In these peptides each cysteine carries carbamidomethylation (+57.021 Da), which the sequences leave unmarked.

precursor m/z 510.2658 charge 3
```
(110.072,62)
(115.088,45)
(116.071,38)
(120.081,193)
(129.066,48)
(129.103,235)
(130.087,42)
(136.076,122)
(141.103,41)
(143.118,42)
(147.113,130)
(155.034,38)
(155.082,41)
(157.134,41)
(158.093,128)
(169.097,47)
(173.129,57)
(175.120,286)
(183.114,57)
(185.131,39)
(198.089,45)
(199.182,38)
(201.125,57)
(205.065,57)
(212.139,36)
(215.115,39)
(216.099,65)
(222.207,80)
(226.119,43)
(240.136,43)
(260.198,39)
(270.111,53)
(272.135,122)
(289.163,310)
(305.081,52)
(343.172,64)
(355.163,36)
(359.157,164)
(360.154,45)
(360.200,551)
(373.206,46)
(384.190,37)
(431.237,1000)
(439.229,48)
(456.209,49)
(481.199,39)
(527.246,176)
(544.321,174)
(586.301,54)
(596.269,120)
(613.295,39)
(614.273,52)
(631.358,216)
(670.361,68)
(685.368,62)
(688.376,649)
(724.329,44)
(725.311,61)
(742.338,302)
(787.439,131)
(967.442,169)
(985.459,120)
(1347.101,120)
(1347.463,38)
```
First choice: KDDPASQVGSIAAGGR
How sure: 0.99
PTMs: none
Chemical formula: C62H105N21O24
Precursor error: +7.5 ppm
Cleavages seen: 12 of 15
From protein: Histidine--tRNA ligase, mitochondrial (SMACR_05873, A0A8S8ZJA7)
Protein positions: 379-394
Species: Sordaria macrospora
Precursor neutral mass: 1527.776 Da
Residues whose order the peaks leave open: K1-D3
Peak labels: {"int(AG)": 129.066, "int(PA-28)": 141.103, "int(IA-28)": 157.134, "y1-17": 158.093, "int(PA)": 169.097, "int(SI-28)": 173.129, "y1": 175.120, "int(SI-18)": 183.114, "int(IA)": 185.131, "int(SQ-18)": 198.089, "int(SI)": 201.125, "y2-17": 215.115, "int(SQ)": 216.099, "b2-18": 226.119, "y3-17": 272.135, "y3": 289.163, "y4-17": 343.172, "b3": 359.157, "y4": 360.200, "int(PASQ)": 384.190, "y5": 431.237, "b4": 456.209, "b5": 527.246, "y6": 544.321, "b6-18": 596.269, "b6": 614.273, "y7": 631.358, "y8-18": 670.361, "y8": 688.376, "b7-18": 724.329, "b7-17": 725.311, "b7": 742.338, "y9": 787.439, "b10-18": 967.442, "b10": 985.459}

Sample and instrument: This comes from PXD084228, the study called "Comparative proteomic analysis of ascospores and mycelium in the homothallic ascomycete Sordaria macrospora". The sample was sourced from Sordaria macrospora. Recorded for this sample: genotype: wild type; medium: SWG medium. The protein sample was treated with trypsin for digestion. These are HCD spectra acquired on Q Exactive HF.